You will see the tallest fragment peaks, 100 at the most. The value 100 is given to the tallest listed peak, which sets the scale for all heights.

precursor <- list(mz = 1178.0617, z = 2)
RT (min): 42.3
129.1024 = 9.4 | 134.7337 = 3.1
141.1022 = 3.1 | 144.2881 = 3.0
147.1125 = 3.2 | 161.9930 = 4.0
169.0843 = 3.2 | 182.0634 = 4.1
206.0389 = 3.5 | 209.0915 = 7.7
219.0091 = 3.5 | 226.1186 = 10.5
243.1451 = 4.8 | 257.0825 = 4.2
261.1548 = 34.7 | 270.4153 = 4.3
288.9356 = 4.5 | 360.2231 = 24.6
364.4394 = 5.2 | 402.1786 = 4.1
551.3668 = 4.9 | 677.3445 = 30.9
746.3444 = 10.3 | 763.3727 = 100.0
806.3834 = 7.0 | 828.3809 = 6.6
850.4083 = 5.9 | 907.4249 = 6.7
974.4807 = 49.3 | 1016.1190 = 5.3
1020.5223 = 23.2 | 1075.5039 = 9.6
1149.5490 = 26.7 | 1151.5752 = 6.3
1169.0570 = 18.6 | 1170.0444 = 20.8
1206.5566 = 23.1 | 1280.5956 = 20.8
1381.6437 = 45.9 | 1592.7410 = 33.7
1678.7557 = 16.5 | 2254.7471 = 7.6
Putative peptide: RGLFSSDSGIEMTPAESTEVNK
Confidence: 0.99
PTMs: none | Elemental formula: C98H159N27O38S | Calculated monoisotopic mass: 2354.1060 Da | Intensity explained: 79% | Bonds covered: 12 of 21 | Measured neutral mass: 2354.109 Da
Peak annotations: 129.10 = y_1-18 | 147.11 = y_1 | 243.15 = y_2-18 | 261.15 = y_2 | 360.22 = y_3 | 677.34 = y_6 | 746.34 = b_7-17 | 763.37 = b_7 | 806.38 = y_7 | 850.41 = b_8 | 907.42 = b_9 | 974.48 = y_9 | 1020.52 = b_10 | 1149.55 = b_11 | 1169.06 = precursor-18(2+) | 1206.56 = y_11 | 1280.60 = b_12 | 1381.64 = b_13 | 1592.74 = y_15 | 1678.76 = b_16

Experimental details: The biological material was derived from Homo sapiens. Fragmented using HCD.